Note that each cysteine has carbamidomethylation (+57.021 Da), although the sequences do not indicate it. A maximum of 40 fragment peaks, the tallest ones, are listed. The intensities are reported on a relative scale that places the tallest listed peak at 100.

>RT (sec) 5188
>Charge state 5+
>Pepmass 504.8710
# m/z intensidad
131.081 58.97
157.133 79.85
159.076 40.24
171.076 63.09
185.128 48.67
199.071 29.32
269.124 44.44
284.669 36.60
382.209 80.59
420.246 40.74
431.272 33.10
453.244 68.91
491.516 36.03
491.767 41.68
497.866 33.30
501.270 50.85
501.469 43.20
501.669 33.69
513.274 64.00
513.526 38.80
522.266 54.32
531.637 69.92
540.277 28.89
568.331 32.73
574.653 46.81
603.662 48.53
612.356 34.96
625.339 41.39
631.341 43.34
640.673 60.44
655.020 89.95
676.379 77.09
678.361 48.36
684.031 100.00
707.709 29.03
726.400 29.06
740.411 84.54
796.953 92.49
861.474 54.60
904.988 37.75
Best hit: unknown

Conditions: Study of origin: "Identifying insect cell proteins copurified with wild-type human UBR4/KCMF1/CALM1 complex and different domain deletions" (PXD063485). Sample from Trichoplusia ni. Conditions of this sample: strain: High Five cells; material: purified recombinant human UBR4/KCMF1/CALM1 complex with copurified insect proteins; extract: HisTrap affinity and size-exclusion purification. The proteins underwent trypsin digestion. Acquired on Orbitrap Exploris 480 with HCD.